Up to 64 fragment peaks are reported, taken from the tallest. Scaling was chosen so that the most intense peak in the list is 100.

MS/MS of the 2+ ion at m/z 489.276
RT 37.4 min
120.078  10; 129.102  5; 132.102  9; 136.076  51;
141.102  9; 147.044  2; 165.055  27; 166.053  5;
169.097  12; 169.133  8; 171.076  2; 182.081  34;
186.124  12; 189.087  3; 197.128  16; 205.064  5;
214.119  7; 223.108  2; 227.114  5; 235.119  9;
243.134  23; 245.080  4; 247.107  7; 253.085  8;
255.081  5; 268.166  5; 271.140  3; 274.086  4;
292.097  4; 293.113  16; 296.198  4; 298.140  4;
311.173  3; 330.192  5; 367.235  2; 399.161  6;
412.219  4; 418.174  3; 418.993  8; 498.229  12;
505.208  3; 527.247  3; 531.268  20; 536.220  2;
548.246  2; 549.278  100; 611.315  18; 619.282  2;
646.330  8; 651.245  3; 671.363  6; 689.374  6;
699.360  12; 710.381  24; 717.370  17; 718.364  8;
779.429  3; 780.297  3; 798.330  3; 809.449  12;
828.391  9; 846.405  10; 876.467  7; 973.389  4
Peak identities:
y2	227.11
y4	399.16
y5	498.23
y6	611.32
y7	710.38
y8	809.45
b2	169.10
b3	268.17
b4	367.24
a2	141.10
Assignment: APVVLVGDHA 99%
Modifications: none
Elemental formula: C44H72N12O13
Calculated mass: 976.5342 Da
Matched intensity: 16%
Backbone bonds with an ion: 6 of 9
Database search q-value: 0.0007
Species: Homo sapiens
Precursor neutral mass: 976.537 Da
Another precursor seems to contribute: HPLSNPAEL/2 at m/z 489.26, with y1 132.10, b2 235.12, b5 549.28, b6 646.33, b7 717.37, b8 846.41

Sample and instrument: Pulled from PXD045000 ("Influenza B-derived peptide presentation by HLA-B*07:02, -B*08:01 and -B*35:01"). Sample: Homo sapiens. Sample conditions: strain: C1R.B*35:01; material: B-lymphoblastoid cells; genotype: transfected with HLA-B*35:01; treatment: uninfected; extract: HLA class I peptides immunopurified with W6/32 antibody; fraction: pool 4. Enzyme: none (no digestion step). Data were collected on Q Exactive.